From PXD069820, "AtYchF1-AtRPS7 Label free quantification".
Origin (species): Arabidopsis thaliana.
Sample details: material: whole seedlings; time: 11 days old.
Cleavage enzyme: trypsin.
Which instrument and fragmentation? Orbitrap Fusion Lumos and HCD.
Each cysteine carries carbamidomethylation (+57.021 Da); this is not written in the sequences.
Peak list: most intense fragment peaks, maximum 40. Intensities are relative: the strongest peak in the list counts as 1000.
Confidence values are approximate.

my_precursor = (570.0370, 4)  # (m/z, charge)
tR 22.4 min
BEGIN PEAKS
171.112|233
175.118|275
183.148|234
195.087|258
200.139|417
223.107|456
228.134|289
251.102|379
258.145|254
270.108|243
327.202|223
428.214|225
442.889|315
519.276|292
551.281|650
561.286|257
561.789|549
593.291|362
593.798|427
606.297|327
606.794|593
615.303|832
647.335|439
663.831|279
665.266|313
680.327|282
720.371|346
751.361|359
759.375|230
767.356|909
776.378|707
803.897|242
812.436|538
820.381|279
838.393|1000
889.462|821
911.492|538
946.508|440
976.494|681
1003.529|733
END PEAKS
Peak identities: {"258.145": "y2-NH3", "442.889": "b11^3", "551.281": "y4", "606.297": "b10-H2O^2", "606.794": "b10-NH3^2", "615.303": "b10^2", "663.831": "b11^2", "680.327": "y5", "720.371": "b12^2", "767.356": "y6", "820.381": "y7-H2O", "838.393": "y7"}
Shortlist:
1. KKDETK[+43.0058]PEETPIASEFEQK (15%)
2. KK[+43.0058]DETKPEETPIASEFEQK (10%)
3. K[+43.0058]KDETKPEETPIASEFEQK (5%)
Precursor neutral mass: 2276.119 Da